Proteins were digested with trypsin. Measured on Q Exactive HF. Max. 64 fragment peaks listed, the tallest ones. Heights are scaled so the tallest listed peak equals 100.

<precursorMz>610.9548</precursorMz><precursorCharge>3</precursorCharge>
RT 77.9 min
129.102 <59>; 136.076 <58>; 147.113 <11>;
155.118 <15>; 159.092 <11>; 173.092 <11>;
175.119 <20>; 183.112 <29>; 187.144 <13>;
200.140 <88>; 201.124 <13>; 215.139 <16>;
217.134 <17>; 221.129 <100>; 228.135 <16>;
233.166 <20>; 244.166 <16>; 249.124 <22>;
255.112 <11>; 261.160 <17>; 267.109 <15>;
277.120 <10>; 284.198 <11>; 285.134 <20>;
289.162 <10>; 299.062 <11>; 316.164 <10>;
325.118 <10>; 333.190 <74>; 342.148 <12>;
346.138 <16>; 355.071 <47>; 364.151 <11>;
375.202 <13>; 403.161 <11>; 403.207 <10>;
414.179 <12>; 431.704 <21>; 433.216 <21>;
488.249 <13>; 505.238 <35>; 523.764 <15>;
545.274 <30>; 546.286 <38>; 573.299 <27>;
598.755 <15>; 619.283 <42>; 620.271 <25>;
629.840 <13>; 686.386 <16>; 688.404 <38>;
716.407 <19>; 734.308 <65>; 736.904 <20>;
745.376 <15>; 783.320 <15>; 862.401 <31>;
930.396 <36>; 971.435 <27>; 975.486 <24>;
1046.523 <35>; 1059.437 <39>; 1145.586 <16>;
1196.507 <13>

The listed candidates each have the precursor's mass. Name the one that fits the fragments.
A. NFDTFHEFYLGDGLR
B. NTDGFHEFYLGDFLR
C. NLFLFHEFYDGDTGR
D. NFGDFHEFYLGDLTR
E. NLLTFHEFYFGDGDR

The peptide is NLFLFHEFYDGDTGR (C). Matches among the b and y ions: 1 for A, 1 for B, 11 for C, 1 for D and 2 for E.

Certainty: firm
Annotated peaks: 200.140 (a(2)), 333.190 (y(3)), 136.076 (imm Y), 1059.437 (y(9)), 930.396 (y(8)), 505.238 (y(5)), 620.271 (y(6)), 175.119 (y(1)), 228.135 (b(2)), 783.320 (y(7)), 598.755 (y(10)++), 375.202 (b(3)), 1196.507 (y(10)), 414.179 (FHE internal), 316.164 (y(3)-NH3)